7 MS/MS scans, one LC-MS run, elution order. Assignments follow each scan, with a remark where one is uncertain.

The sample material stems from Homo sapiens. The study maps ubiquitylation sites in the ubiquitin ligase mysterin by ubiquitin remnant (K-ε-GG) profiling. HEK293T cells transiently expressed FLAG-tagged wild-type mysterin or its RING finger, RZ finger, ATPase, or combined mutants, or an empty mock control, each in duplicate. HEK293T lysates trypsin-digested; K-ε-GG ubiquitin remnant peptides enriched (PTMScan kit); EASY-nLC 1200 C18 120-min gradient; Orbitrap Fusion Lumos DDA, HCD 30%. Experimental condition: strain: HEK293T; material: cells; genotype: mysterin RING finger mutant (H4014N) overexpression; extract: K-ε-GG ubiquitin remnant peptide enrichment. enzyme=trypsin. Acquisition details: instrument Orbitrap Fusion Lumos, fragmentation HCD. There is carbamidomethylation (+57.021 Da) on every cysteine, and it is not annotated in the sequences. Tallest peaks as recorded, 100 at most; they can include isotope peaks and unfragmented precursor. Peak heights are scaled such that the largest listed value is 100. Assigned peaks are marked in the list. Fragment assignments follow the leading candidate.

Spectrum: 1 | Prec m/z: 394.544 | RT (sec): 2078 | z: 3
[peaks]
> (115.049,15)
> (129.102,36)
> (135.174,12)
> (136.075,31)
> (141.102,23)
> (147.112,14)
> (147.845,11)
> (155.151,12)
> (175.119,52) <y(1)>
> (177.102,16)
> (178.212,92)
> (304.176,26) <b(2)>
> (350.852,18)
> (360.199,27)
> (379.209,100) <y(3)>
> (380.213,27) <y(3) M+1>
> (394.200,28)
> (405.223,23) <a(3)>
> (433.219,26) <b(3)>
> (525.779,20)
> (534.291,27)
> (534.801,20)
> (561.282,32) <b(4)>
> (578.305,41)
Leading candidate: RFEQK(gg)GFR
Certainty: 98%
Modifications: a diglycine remnant of ubiquitin on K5
Matched intensity: 39%
Backbone bonds with an ion: 5 of 7
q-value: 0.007
Observed mass: 1180.610 Da

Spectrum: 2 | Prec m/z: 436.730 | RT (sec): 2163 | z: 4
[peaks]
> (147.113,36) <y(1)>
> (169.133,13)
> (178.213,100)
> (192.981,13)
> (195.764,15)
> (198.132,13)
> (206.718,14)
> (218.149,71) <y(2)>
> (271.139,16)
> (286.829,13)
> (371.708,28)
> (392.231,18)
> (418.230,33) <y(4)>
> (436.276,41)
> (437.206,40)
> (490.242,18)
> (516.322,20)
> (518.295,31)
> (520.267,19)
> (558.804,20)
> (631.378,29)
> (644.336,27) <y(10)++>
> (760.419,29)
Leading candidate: IQSQNDREK(gg)LAEAK
Certainty: 90%
Modifications: a diglycine remnant of ubiquitin on K9
Matched intensity: 25%
Backbone bonds with an ion: 4 of 13
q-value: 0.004
Observed mass: 1742.891 Da

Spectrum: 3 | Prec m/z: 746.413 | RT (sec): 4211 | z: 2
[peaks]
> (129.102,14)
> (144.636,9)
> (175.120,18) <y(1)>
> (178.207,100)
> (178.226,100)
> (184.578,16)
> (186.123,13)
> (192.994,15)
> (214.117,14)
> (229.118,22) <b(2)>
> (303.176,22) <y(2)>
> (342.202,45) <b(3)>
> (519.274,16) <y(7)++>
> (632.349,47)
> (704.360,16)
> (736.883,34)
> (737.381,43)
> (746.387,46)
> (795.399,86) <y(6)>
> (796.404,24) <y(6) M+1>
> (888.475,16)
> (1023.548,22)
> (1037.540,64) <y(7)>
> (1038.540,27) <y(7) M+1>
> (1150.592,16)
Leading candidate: LDLLK(gg)YSLEQR
Certainty: 99%
Modifications: a diglycine remnant of ubiquitin on K5
Matched intensity: 38%
Backbone bonds with an ion: 6 of 10
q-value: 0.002
Observed mass: 1490.811 Da

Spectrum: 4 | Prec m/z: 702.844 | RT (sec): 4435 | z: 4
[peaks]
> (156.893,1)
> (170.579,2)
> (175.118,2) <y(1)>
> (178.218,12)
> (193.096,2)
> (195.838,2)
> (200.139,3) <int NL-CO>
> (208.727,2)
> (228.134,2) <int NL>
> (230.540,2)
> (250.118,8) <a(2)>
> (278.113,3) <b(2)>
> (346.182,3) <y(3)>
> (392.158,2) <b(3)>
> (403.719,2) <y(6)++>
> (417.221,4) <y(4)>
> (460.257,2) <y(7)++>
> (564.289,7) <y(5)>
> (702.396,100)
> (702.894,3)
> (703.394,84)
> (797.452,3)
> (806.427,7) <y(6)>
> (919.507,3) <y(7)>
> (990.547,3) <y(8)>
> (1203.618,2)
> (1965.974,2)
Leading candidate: NYNLEQTLDDHSSSITAIK(gg)FAGNR
Certainty: 90%
Modifications: a diglycine remnant of ubiquitin on K19
Matched intensity: 19%
Backbone bonds with an ion: 9 of 23
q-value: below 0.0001
Observed mass: 2807.347 Da

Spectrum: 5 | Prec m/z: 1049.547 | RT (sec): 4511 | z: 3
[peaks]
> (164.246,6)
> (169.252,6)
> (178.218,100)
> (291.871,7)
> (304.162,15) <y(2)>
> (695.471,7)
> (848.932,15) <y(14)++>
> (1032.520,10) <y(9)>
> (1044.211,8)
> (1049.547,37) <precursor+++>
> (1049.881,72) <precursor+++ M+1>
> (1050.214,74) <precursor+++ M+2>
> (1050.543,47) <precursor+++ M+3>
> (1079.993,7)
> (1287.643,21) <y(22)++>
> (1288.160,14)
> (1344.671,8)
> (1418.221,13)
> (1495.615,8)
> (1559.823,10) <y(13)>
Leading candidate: AIQFLHQDSPSLIHGDIK(gg)SSNVLLDER
Certainty: 60%
Observed mass: 3145.619 Da

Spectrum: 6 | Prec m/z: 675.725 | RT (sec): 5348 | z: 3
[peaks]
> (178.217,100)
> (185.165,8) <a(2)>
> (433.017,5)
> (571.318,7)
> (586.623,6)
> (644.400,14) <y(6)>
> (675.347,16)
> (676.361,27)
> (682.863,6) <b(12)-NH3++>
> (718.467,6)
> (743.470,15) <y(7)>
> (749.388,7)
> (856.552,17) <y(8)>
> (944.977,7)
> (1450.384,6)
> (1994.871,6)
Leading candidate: VLK(gg)EQAADSILVLEAALK
Certainty: 60%
Observed mass: 2024.153 Da

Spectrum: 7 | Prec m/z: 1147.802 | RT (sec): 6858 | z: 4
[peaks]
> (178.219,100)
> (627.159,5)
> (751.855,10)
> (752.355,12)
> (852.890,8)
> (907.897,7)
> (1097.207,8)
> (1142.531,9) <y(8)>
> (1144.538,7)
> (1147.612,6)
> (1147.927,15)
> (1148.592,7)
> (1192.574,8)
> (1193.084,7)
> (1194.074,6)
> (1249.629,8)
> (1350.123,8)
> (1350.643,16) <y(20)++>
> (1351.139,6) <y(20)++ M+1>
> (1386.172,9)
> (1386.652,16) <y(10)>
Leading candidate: AEPLETFPFDQSKERLSMYLMK(gg)ADLM(ox)PFLYWNM(ox)MLR
Certainty: 10%
Close rivals: AEPLETFPFDQSKERLSMYLMK(gg)ADLM(ox)PFLYWNMM(ox)LR - 10%; AEPLETFPFDQSKERLSM(ox)YLMK(gg)ADLMPFLYWNM(ox)MLR - 10%; AEPLETFPFDQSKERLSM(ox)YLMK(gg)ADLMPFLYWNMM(ox)LR - 10%
The site of the modification is ambiguous.
Observed mass: 4587.179 Da